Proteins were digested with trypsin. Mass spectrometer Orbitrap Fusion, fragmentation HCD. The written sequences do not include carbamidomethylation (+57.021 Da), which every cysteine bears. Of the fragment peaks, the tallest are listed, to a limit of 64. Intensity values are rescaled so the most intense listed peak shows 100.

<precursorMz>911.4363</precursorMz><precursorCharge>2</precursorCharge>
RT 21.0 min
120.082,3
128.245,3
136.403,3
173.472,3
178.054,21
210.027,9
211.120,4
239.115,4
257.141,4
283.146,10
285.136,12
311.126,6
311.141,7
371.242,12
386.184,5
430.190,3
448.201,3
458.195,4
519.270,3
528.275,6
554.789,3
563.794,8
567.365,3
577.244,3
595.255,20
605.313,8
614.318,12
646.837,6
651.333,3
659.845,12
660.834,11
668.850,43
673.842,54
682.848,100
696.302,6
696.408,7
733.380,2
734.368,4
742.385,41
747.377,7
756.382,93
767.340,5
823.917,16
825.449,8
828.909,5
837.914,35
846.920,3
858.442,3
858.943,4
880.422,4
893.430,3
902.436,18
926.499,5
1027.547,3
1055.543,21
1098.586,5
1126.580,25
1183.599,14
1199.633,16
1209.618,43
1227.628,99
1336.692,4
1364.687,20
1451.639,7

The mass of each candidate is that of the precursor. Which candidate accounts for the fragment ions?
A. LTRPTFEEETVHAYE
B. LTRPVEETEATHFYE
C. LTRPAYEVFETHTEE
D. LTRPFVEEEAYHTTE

B = LTRPVEETEATHFYE. b and y ions matched: 5 for A, 21 for B, 3 for C and 3 for D.

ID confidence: 99%
Ion assignments: Imm-F (120.08), internal TH-CO (211.12), internal TH (239.12), internal HF-CO (257.14), internal FY-CO (283.15), internal HF (285.14), y2 (311.13), internal FY (311.14), b3 (371.24), internal THF (386.18), internal HFY (448.20), y3 (458.20), b9-H2O^2 (519.27), b9^2 (528.28), b10-H2O^2 (554.79), b10^2 (563.79), b5 (567.37), y4-H2O (577.24), y4 (595.26), b11-H2O^2 (605.31), b11^2 (614.32), b12-H2O^2 (673.84), b12^2 (682.85), y5 (696.30), b6 (696.41), b13-H2O^2 (747.38), b13^2 (756.38), y6 (767.34), b7 (825.45), b14-H2O^2 (828.91), b14^2 (837.91), precursor-H2O^2 (902.44), b8 (926.50), a9 (1027.55), b9 (1055.54), a10 (1098.59), b10 (1126.58), a11 (1199.63), b11-H2O (1209.62), b11 (1227.63), a12 (1336.69), b12 (1364.69), y12 (1451.64)